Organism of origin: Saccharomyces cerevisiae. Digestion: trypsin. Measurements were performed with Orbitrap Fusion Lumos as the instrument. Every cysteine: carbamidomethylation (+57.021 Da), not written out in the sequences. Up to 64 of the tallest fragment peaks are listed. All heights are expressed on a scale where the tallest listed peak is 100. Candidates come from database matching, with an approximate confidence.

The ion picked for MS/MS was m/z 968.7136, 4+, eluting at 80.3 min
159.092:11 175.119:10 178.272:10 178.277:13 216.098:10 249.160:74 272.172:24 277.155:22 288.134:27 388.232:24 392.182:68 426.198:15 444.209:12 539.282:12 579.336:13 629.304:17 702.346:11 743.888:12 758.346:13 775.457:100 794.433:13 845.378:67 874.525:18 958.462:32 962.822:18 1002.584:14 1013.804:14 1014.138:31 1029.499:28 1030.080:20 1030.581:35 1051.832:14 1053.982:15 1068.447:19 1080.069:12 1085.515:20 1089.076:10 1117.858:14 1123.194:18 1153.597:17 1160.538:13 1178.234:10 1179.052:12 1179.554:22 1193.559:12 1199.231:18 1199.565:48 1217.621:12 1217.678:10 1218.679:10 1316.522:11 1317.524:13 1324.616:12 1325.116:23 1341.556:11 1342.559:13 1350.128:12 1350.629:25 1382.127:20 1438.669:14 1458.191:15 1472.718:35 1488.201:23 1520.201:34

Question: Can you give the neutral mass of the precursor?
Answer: The value is 3870.825 Da, the product of (m/z − 1.00728) and 4.

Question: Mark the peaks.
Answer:
- 175.119: y1
- 629.304: y4
- 758.346: y5
- 845.378: y6
- 958.462: y7
- 1029.499: y8
- 1160.538: y9
- 1472.718: y13
- 1053.982: y18²⁺
- 1179.052: y20²⁺
- 1324.616: y22²⁺
- 1382.127: y23²⁺
- 1438.669: y24²⁺
- 1520.201: y25²⁺
- 1013.804: y25³⁺
- 1123.194: y28³⁺
- 1199.231: y30³⁺
- 277.155: b2
- 392.182: b3
- 1350.128: y23-CH4SO²⁺
- 1488.201: y25-CH4SO²⁺
- 702.346: b6-H2O
- 249.160: a2
- 216.098: int(NT)
- 444.209: int(DLNT)
- 1014.138: y25³⁺ 13C
- 1179.554: y20²⁺ 13C
- 1199.565: y30³⁺ 13C
- 1325.116: y22²⁺ 13C
- 1350.629: y23-CH4SO²⁺ 13C

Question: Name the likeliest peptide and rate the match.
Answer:
#1 IYDLNTIYIDYQHLSM(+15.99)REN(+0.98)GALAMAISEQYYR (0.90)

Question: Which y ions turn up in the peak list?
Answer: y1, y4, y5, y6, y7, y8, y9, y13, y18, y20, y22, y23, y24, y25, y28 and y30.

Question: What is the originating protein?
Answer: DNA replication licensing factor MCM6 (MCM6, P53091), residues 145 to 176.

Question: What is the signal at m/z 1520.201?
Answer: The annotation at m/z 1520.201 is y25²⁺, which stands for the last 25 residues (YIDYQHLSMRENGALAMAISEQYYR), charge 2+.

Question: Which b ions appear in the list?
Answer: b2 and b3.